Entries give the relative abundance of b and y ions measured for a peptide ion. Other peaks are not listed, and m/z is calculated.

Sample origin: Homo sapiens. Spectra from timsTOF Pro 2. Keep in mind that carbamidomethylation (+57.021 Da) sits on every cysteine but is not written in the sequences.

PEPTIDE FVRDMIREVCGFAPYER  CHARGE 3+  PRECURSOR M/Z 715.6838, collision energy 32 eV
<peaks>
Peak: 175.1190 / 100 (y(1))
Peak: 459.7525 / 81 (b(7)²⁺)
Peak: 500.2213 / 69 (y(8)²⁺)
Peak: 518.2722 / 58 (b(4))
Peak: 524.2739 / 63 (b(8)²⁺)
Peak: 564.2776 / 20 (y(4))
Peak: 635.3148 / 73 (y(5))
Peak: 692.3273 / 17 (y(11)²⁺)
Peak: 762.3967 / 34 (b(6))
Peak: 791.3869 / 100 (b(13)²⁺)
Peak: 814.3896 / 20 (y(13)²⁺)
Peak: 839.4046 / 47 (y(7))
Peak: 921.4449 / 44 (b(15)²⁺)
Peak: 985.9662 / 17 (b(16)²⁺)
Peak: 999.4353 / 44 (y(8))
Peak: 1227.5463 / 75 (y(10))
</peaks>

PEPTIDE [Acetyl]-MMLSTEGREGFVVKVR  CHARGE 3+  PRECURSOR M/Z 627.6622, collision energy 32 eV
<peaks>
Peak: 305.0988 / 18 (b(2))
Peak: 402.2823 / 43 (y(3))
Peak: 501.3507 / 51 (y(4))
Peak: 505.2149 / 21 (b(4))
Peak: 545.3300 / 20 (y(9)²⁺)
Peak: 573.8408 / 49 (y(10)²⁺)
Peak: 600.4191 / 43 (y(5))
Peak: 638.3621 / 41 (y(11)²⁺)
Peak: 688.8859 / 29 (y(12)²⁺)
Peak: 732.4019 / 94 (y(13)²⁺)
Peak: 788.9439 / 100 (y(14)²⁺)
Peak: 854.4642 / 83 (y(15)²⁺)
</peaks>

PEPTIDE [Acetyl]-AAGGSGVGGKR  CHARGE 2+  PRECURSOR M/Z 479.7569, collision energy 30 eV
<peaks>
Peak: 417.2568 / 100 (y(4))
Peak: 516.3253 / 43 (y(5))
Peak: 573.3467 / 23 (y(6))
Peak: 660.3787 / 55 (y(7))
Peak: 717.4002 / 53 (y(8))
Peak: 774.4217 / 60 (y(9))
</peaks>

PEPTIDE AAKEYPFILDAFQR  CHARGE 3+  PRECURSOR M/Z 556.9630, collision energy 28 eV
<peaks>
Peak: 330.6712 / 33 (b(6)²⁺)
Peak: 400.2191 / 27 (b(4))
Peak: 450.2459 / 30 (y(3))
Peak: 521.2831 / 96 (y(4))
Peak: 563.2824 / 33 (b(5))
Peak: 636.3100 / 62 (y(5))
Peak: 660.3351 / 54 (b(6))
Peak: 749.3940 / 67 (y(6))
Peak: 807.4036 / 91 (b(7))
Peak: 862.4781 / 65 (y(7))
Peak: 920.4876 / 100 (b(8))
Peak: 1009.5466 / 13 (y(8))
Peak: 1219.6357 / 70 (b(11))
</peaks>

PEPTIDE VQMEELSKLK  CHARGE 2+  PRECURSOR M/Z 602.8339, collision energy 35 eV
<peaks>
Peak: 260.1969 / 12 (y(2))
Peak: 388.2918 / 59 (y(3))
Peak: 475.3239 / 41 (y(4))
Peak: 588.4079 / 74 (y(5))
Peak: 717.4505 / 31 (y(6))
Peak: 846.4931 / 12 (y(7))
Peak: 977.5336 / 100 (y(8))
Peak: 1105.5922 / 35 (y(9))
</peaks>

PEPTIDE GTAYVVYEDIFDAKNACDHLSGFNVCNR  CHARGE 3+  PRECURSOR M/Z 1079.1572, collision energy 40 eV
<peaks>
Peak: 393.1768 / 73 (b(4))
Peak: 492.2453 / 86 (b(5))
Peak: 548.2609 / 30 (y(4))
Peak: 591.3137 / 36 (b(6))
Peak: 602.2880 / 47 (y(10)²⁺)
Peak: 659.8015 / 57 (y(11)²⁺)
Peak: 739.8168 / 84 (y(12)²⁺)
Peak: 754.3770 / 77 (b(7))
Peak: 883.4196 / 43 (b(8))
Peak: 989.4363 / 14 (y(17)²⁺)
Peak: 1062.9706 / 31 (y(18)²⁺)
Peak: 1203.5687 / 14 (y(10))
Peak: 1241.5474 / 37 (y(21)²⁺)
Peak: 1258.5990 / 84 (b(11))
Peak: 1323.0790 / 100 (y(22)²⁺)
Peak: 1372.6132 / 14 (y(23)²⁺)
Peak: 1373.6260 / 46 (b(12))
Peak: 1478.6263 / 17 (y(12))
</peaks>

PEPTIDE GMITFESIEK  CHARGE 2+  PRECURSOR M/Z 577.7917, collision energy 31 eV
<peaks>
Peak: 276.1554 / 64 (y(2))
Peak: 302.1533 / 28 (b(3))
Peak: 389.2395 / 33 (y(3))
Peak: 403.2010 / 100 (b(4))
Peak: 476.2715 / 61 (y(4))
Peak: 605.3141 / 59 (y(5))
Peak: 752.3825 / 41 (y(6))
Peak: 853.4302 / 99 (y(7))
Peak: 879.4280 / 67 (b(8))
Peak: 966.5142 / 54 (y(8))
</peaks>

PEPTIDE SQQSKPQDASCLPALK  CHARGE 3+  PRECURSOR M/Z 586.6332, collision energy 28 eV
<peaks>
Peak: 344.1565 / 67 (b(3))
Peak: 394.7204 / 80 (y(7)²⁺)
Peak: 428.2867 / 20 (y(4))
Peak: 541.3708 / 30 (y(5))
Peak: 559.2834 / 35 (b(5))
Peak: 600.3081 / 85 (y(11)²⁺)
Peak: 664.3556 / 100 (y(12)²⁺)
Peak: 701.4015 / 53 (y(6))
Peak: 707.8716 / 71 (y(13)²⁺)
Peak: 749.8514 / 15 (b(14)²⁺)
Peak: 771.9009 / 89 (y(14)²⁺)
Peak: 788.4335 / 17 (y(7))
Peak: 859.4706 / 32 (y(8))
Peak: 974.4976 / 18 (y(9))
Peak: 1199.6089 / 17 (y(11))
Peak: 1330.6056 / 70 (b(12))
</peaks>

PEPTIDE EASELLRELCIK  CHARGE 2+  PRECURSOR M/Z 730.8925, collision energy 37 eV
<peaks>
Peak: 260.1969 / 39 (y(2))
Peak: 420.2275 / 84 (y(3))
Peak: 530.2457 / 20 (b(5))
Peak: 533.3116 / 54 (y(4))
Peak: 643.3297 / 100 (b(6))
Peak: 662.3542 / 75 (y(5))
Peak: 928.4734 / 64 (b(8))
Peak: 931.5394 / 64 (y(7))
Peak: 1041.5575 / 27 (b(9))
Peak: 1044.6234 / 18 (y(8))
Peak: 1201.5881 / 20 (b(10))
Peak: 1260.6980 / 18 (y(10))
Peak: 1314.6722 / 41 (b(11))
</peaks>

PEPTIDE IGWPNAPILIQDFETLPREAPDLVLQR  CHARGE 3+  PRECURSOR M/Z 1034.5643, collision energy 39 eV
<peaks>
Peak: 357.1921 / 37 (b(3))
Peak: 568.2878 / 19 (b(5))
Peak: 628.4141 / 35 (y(5))
Peak: 639.3250 / 84 (b(6))
Peak: 647.3673 / 18 (y(11)²⁺)
Peak: 703.9094 / 93 (y(12)²⁺)
Peak: 849.4617 / 100 (b(8))
Peak: 911.5309 / 35 (y(8))
Peak: 962.5458 / 40 (b(9))
Peak: 1014.0314 / 51 (y(17)²⁺)
Peak: 1070.5735 / 96 (y(18)²⁺)
Peak: 1075.6299 / 40 (b(10))
Peak: 1232.1840 / 86 (y(21)²⁺)
Peak: 1267.7025 / 40 (y(22)²⁺)
Peak: 1324.7240 / 40 (y(23)²⁺)
Peak: 1373.2504 / 60 (y(24)²⁺)
</peaks>

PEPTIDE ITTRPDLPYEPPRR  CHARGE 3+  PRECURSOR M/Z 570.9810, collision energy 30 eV
<peaks>
Peak: 215.1390 / 76 (b(2))
Peak: 263.1664 / 42 (y(4)²⁺)
Peak: 285.1739 / 41 (b(5)²⁺)
Peak: 409.2194 / 97 (y(6)²⁺)
Peak: 428.2728 / 46 (y(3))
Peak: 447.7558 / 42 (b(8)²⁺)
Peak: 457.7458 / 31 (y(7)²⁺)
Peak: 472.2878 / 51 (b(4))
Peak: 514.2878 / 60 (y(8)²⁺)
Peak: 525.3256 / 100 (y(4))
Peak: 569.3406 / 23 (b(5))
Peak: 571.8013 / 25 (y(9)²⁺)
Peak: 620.3276 / 28 (y(10)²⁺)
Peak: 654.3682 / 10 (y(5))
Peak: 684.3675 / 35 (b(6))
Peak: 797.4516 / 21 (b(7))
Peak: 799.4259 / 33 (y(13)²⁺)
Peak: 914.4843 / 38 (y(7))
Peak: 1057.5676 / 24 (b(9))
Peak: 1186.6102 / 39 (b(10))
</peaks>

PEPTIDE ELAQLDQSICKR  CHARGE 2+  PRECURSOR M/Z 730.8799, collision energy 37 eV
<peaks>
Peak: 314.1711 / 17 (b(3))
Peak: 442.2296 / 100 (b(4))
Peak: 463.2446 / 8 (y(3))
Peak: 576.3286 / 34 (y(4))
Peak: 663.3607 / 44 (y(5))
Peak: 670.3406 / 23 (b(6))
Peak: 791.4193 / 20 (y(6))
Peak: 906.4462 / 29 (y(7))
Peak: 1019.5302 / 67 (y(8))
Peak: 1147.5889 / 8 (y(9))
Peak: 1158.5459 / 9 (b(10))
Peak: 1218.6260 / 66 (y(10))
</peaks>

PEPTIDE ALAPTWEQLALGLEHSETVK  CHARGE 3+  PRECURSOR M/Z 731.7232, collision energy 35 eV
<peaks>
Peak: 185.1284 / 49 (b(2))
Peak: 246.1812 / 29 (y(2))
Peak: 256.1656 / 7 (b(3))
Peak: 347.2289 / 8 (y(3))
Peak: 350.6848 / 58 (y(6)²⁺)
Peak: 353.2183 / 12 (b(4))
Peak: 415.2061 / 28 (y(7)²⁺)
Peak: 454.2660 / 26 (b(5))
Peak: 471.7482 / 55 (y(8)²⁺)
Peak: 476.2715 / 23 (y(4))
Peak: 500.2589 / 45 (y(9)²⁺)
Peak: 556.8010 / 41 (y(10)²⁺)
Peak: 563.3035 / 50 (y(5))
Peak: 592.3195 / 28 (y(11)²⁺)
Peak: 640.3453 / 35 (b(6))
Peak: 648.8615 / 44 (y(12)²⁺)
Peak: 700.3624 / 68 (y(6))
Peak: 712.8908 / 26 (y(13)²⁺)
Peak: 769.3879 / 26 (b(7))
Peak: 777.4121 / 43 (y(14)²⁺)
Peak: 829.4050 / 33 (y(7))
Peak: 859.4490 / 13 (b(16)²⁺)
Peak: 870.4518 / 29 (y(15)²⁺)
Peak: 897.4465 / 26 (b(8))
Peak: 920.9756 / 61 (y(16)²⁺)
Peak: 942.4891 / 25 (y(8))
Peak: 969.5020 / 83 (y(17)²⁺)
Peak: 999.5106 / 100 (y(9))
Peak: 1005.0206 / 52 (y(18)²⁺)
Peak: 1010.5306 / 22 (b(9))
Peak: 1061.5626 / 28 (y(19)²⁺)
Peak: 1112.5946 / 29 (y(10))
Peak: 1183.6317 / 87 (y(11))
Peak: 1296.7158 / 45 (y(12))
Peak: 1424.7744 / 6 (y(13))
Peak: 1553.8170 / 6 (y(14))
</peaks>

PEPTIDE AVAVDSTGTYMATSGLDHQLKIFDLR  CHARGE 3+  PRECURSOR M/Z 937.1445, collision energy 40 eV
<peaks>
Peak: 242.1499 / 10 (b(3))
Peak: 288.2030 / 57 (y(2))
Peak: 341.2183 / 53 (b(4))
Peak: 456.2453 / 43 (b(5))
Peak: 516.8137 / 28 (y(8)²⁺)
Peak: 543.2773 / 24 (b(6))
Peak: 642.8566 / 96 (y(10)²⁺)
Peak: 644.3250 / 47 (b(7))
Peak: 663.3824 / 10 (y(5))
Peak: 727.9094 / 48 (y(12)²⁺)
Peak: 771.4254 / 35 (y(13)²⁺)
Peak: 965.4575 / 61 (b(10))
Peak: 1004.5197 / 53 (y(17)²⁺)
Peak: 1032.6200 / 53 (y(8))
Peak: 1055.0435 / 100 (y(18)²⁺)
Peak: 1083.5542 / 49 (y(19)²⁺)
Peak: 1130.5675 / 40 (b(22)²⁺)
Peak: 1134.0781 / 24 (y(20)²⁺)
Peak: 1167.5350 / 20 (b(12))
Peak: 1169.6790 / 27 (y(9))
Peak: 1177.5941 / 89 (y(21)²⁺)
Peak: 1235.1075 / 71 (y(22)²⁺)
Peak: 1261.6152 / 21 (b(24)²⁺)
Peak: 1284.6417 / 10 (y(23)²⁺)
Peak: 1320.1603 / 42 (y(24)²⁺)
Peak: 1454.8114 / 20 (y(12))
</peaks>